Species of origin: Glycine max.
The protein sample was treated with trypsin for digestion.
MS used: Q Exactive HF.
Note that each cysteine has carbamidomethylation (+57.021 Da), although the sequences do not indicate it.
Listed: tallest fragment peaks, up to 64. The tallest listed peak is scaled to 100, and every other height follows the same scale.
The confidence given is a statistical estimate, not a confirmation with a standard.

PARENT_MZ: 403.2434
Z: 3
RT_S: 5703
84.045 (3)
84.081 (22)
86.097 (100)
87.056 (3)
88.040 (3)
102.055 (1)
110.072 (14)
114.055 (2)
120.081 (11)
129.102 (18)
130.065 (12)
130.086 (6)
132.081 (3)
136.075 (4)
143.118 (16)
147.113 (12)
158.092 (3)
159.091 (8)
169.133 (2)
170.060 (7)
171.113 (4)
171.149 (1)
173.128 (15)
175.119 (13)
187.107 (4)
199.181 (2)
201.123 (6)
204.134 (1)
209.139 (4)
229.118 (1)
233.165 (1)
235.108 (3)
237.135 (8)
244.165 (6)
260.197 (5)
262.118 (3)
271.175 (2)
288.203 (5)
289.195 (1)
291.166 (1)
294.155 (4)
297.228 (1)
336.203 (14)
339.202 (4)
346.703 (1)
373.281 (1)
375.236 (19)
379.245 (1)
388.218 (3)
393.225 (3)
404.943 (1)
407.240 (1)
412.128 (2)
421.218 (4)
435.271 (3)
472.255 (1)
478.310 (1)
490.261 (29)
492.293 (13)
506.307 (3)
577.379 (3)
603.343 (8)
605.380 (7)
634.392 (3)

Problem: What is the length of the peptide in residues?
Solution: It contains 11 residues.

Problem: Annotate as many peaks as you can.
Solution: {"imm(L/I)": 86.097, "y4": 490.261, "y3": 375.236, "internal GI-CO": 143.118, "internal SL-CO": 173.128, "imm(H)": 110.072, "b3": 336.203, "b5": 492.293, "y1": 175.119, "internal VH": 237.135, "y5": 603.343, "b6": 605.380, "internal SL": 201.123, "y2": 288.203, "internal VH-CO": 209.139, "internal GI": 171.113, "internal HVG": 294.155, "a6": 577.379, "internal VHVG": 393.225, "b4": 435.271, "imm(D)": 88.040, "y1-NH3": 158.092, "y2-NH3": 271.175, "y4-H2O": 472.255, "internal HVGI": 407.240, "internal LD": 229.118, "a2": 171.149}

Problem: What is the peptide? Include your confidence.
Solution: VVHVGILDSLR
Confidence: very high

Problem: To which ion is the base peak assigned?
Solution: At m/z 86.097 the ion is imm(L/I), which denotes the immonium ion of leucine or isoleucine.

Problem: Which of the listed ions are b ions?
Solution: b3, b4, b5 and b6.

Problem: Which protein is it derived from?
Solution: Translation initiation factor IF-2, chloroplastic (LOC100778924, K7MDV8), residues 944 to 954; it is shared, with other genes numbering 1.

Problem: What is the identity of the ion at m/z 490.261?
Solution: The identity of the m/z 490.261 peak is y4: the last 4 residues (DSLR), charge 1+.